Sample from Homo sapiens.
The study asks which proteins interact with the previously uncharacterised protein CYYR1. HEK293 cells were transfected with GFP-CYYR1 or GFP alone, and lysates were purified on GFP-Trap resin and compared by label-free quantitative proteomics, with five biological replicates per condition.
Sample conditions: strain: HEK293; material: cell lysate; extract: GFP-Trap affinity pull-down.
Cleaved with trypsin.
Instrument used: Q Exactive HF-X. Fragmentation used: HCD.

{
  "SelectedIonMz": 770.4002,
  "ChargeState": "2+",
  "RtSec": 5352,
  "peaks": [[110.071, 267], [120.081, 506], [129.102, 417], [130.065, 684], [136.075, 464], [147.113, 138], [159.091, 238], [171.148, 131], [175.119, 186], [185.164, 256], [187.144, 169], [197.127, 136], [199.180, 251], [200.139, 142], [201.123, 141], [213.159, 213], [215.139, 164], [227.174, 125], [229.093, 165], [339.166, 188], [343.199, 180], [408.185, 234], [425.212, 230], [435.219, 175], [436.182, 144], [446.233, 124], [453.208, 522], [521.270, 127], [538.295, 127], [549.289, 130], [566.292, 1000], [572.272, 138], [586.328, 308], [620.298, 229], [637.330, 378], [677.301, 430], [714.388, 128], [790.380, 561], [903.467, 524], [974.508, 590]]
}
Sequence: [-17.0265]-QLNNLALLCQNQGK
Certainty: 99%
Close rivals: n/a
Modifications: cyclisation to pyroglutamate on the N-terminus
Formula: C65H110N20O21S
Monoisotopic mass: 1538.7875 Da
Error: -1.1 ppm
Explained intensity: 56%
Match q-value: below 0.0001
Measured neutral mass: 1538.786 Da
Residues the ladder does not order: Q1-N3, C9-Q10, N11-G13
Fragment matches: 129.102 = y1-H2O; 147.113 = y1; 197.127 = a2; 199.180 = int. LL-CO; 227.174 = int. LL; 229.093 = int. NN; 339.166 = b3; 425.212 = a4; 436.182 = b4-NH3; 446.233 = y4; 453.208 = b4; 538.295 = a5; 566.292 = b5; 620.298 = b6-NH3; 637.330 = b6; 677.301 = y6; 790.380 = y7; 903.467 = y8; 974.508 = y9